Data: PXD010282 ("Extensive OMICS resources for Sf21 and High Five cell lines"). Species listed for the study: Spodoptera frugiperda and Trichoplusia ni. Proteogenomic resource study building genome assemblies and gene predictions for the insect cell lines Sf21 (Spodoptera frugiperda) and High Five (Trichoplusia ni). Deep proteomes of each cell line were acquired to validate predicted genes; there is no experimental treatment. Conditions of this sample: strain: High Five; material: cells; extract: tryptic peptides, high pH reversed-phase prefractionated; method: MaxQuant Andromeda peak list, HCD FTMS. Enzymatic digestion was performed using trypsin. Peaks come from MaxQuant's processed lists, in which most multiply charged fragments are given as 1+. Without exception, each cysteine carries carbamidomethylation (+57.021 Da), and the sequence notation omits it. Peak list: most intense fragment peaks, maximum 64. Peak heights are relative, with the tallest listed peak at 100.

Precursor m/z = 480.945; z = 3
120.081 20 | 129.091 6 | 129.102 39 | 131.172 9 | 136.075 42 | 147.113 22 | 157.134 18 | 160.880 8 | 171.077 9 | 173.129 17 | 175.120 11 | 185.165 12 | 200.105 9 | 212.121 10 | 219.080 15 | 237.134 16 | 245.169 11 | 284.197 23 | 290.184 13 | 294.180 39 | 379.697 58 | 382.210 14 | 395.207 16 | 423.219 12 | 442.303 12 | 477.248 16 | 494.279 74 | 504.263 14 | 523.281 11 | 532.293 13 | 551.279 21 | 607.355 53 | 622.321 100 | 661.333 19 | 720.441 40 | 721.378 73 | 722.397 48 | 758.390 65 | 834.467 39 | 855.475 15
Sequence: KEHVLIVAQEFK, 99%
Theoretical neutral mass: 1439.8136 Da; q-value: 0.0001; Source protein: Ribosomal RNA processing protein 1 homolog (LOC113502729, A0A7E5WHI2); Protein positions: 24-35; Species: Trichoplusia ni; Measured neutral mass: 1439.813 Da; Residues the ladder does not order: K1-H3
Labelled peaks:
120.081 20 <F immonium> | 129.091 6 <?> | 129.102 39 <y1-H2O> | 131.172 9 <?> | 136.075 42 <?> | 147.113 22 <y1> | 157.134 18 <?> | 160.880 8 <?> | 171.077 9 <?> | 173.129 17 <?> | 175.120 11 <?> | 185.165 12 <?> | 200.105 9 <?> | 212.121 10 <?> | 219.080 15 <?> | 237.134 16 <int(HV)> | 245.169 11 <?> | 284.197 23 <int(IVA)> | 290.184 13 <?> | 294.180 39 <y2> | 379.697 58 <?> | 382.210 14 <?> | 395.207 16 <b3> | 423.219 12 <y3> | 442.303 12 <?> | 477.248 16 <b4-NH3> | 494.279 74 <b4> | 504.263 14 <?> | 523.281 11 <?> | 532.293 13 <?> | 551.279 21 <y4> | 607.355 53 <b5> | 622.321 100 <y5> | 661.333 19 <?> | 720.441 40 <b6> | 721.378 73 <y6> | 722.397 48 <?> | 758.390 65 <?> | 834.467 39 <y7> | 855.475 15 <?>